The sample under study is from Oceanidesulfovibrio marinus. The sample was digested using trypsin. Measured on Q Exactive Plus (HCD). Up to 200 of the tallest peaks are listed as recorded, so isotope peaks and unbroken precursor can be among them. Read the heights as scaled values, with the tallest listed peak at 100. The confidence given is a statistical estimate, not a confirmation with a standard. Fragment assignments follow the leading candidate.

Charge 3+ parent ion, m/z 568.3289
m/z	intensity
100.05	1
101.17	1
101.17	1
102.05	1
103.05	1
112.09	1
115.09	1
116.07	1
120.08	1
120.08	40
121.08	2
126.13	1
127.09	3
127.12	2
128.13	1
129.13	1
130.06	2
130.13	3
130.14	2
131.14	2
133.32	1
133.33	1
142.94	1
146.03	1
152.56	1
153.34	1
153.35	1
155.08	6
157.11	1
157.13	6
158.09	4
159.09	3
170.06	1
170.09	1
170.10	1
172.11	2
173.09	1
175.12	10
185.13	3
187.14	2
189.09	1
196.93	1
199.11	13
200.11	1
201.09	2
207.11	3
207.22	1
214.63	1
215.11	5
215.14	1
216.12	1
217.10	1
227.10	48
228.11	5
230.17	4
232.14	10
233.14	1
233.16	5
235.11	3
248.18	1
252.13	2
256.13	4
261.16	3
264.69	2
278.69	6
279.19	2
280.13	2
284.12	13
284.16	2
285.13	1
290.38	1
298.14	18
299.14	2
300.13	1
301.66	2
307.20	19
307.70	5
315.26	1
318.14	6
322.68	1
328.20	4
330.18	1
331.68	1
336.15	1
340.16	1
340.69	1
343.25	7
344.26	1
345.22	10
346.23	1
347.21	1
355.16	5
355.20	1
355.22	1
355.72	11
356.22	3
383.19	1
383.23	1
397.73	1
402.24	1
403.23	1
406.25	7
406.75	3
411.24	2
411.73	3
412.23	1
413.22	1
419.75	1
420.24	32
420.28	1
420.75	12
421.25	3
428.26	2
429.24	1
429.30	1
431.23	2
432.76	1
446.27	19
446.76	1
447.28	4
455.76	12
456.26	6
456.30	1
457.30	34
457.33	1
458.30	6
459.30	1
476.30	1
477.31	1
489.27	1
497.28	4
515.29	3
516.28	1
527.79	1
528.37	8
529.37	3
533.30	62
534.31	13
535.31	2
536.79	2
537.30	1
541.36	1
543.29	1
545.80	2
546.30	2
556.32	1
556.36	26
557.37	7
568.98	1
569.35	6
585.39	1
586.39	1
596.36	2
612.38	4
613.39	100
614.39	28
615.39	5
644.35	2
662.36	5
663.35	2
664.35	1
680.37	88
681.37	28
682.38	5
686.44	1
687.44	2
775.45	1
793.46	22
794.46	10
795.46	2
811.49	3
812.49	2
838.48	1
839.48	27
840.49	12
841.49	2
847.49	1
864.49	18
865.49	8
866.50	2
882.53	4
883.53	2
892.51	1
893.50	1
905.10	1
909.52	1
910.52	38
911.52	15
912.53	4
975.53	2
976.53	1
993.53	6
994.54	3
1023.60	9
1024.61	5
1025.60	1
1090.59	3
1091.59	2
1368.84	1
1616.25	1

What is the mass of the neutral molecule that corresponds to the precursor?
1701.965 Da = 3 × (m/z − 1.00728).

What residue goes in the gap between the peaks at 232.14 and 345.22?
The residue matching the gap of 113.08 is leucine or isoleucine (L/I), residue mass 113.08.

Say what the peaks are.
102.05 Imm-E; 112.09 Imm-R-NH3; 120.08 Imm-F; 121.08 Imm-F isotope; 126.13 tag reporter; 127.09 internal GP-CO; 127.12 tag reporter; 128.13 tag reporter; 129.13 tag reporter; 130.13 tag reporter; 130.14 tag reporter; 131.14 tag reporter; 155.08 internal GP; 157.11 y1-H2O; 157.13 internal AL-CO; 158.09 y1-NH3; 173.09 internal EA-CO; 175.12 y1; 185.13 internal AL; 187.14 internal TL-CO; 189.09 internal ST; 199.11 internal PE-CO; 200.11 internal PE-CO isotope; 201.09 internal EA; 207.11 internal FS-CO; 214.63 y4-H2O^2+; 215.11 y2-NH3; 215.14 internal TL; 216.12 y2-NH3 isotope; 217.10 internal FS-H2O; 227.10 internal PE; 228.11 internal PE isotope; 230.17 whole tag; 232.14 y2; 233.14 y2 isotope; 233.16 internal LF-CO; 235.11 internal FS; 261.16 internal LF; 280.13 internal PEA-H2O; 284.12 internal GPE; 285.13 internal GPE isotope; 298.14 internal PEA; 299.14 internal PEA isotope; 315.26 a1; 318.14 internal FST-H2O; 328.20 y3-NH3; 331.68 y6-H2O^2+; 336.15 internal FST; 340.69 y6^2+; 343.25 b1; 344.26 b1 isotope; 345.22 y3; 346.23 y3 isotope; 355.16 internal GPEA; 383.19 internal VGPE; 428.26 y4-H2O; 429.24 y4-NH3; 429.30 a2; 446.27 y4; 447.28 y4 isotope; 457.30 b2; 458.30 b2 isotope; 459.30 b2 2nd isotope; 515.29 y5-H2O; 516.28 y5-NH3; 528.37 a3; 529.37 a3 isotope; 533.30 y5; 534.31 y5 isotope; 535.31 y5 2nd isotope; 536.79 y10-H2O^2+; 537.30 y10-H2O^2+ isotope; 545.80 y10^2+; 546.30 y10^2+ isotope; 556.36 b3; 557.37 b3 isotope; 585.39 a4; 586.39 a4 isotope; 596.36 b4-NH3; 613.39 b4; 614.39 b4 isotope; 615.39 b4 2nd isotope; 662.36 y6-H2O; 680.37 y6; 681.37 y6 isotope; 682.38 y6 2nd isotope; 775.45 y7-H2O; 793.46 y7; 794.46 y7 isotope; 795.46 y7 2nd isotope; 811.49 a6; 812.49 a6 isotope; 839.48 b6; 840.49 b6 isotope; 841.49 b6 2nd isotope; 864.49 y8; 865.49 y8 isotope; 866.50 y8 2nd isotope; 882.53 a7; 883.53 a7 isotope; 892.51 b7-H2O; 893.50 b7-H2O isotope; 910.52 b7; 911.52 b7 isotope; 912.53 b7 2nd isotope; 975.53 y9-H2O; 976.53 y9-H2O isotope; 993.53 y9; 994.54 y9 isotope; 1023.60 b8; 1024.61 b8 isotope; 1025.60 b8 2nd isotope; 1090.59 y10; 1091.59 y10 isotope

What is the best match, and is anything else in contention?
{"(tmt)-LNVGPEALFSTLGR": "99%"}

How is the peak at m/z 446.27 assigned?
For m/z 446.27, the assignment is y4: the last 4 residues (TLGR), charge 1+.

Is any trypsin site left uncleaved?
None present.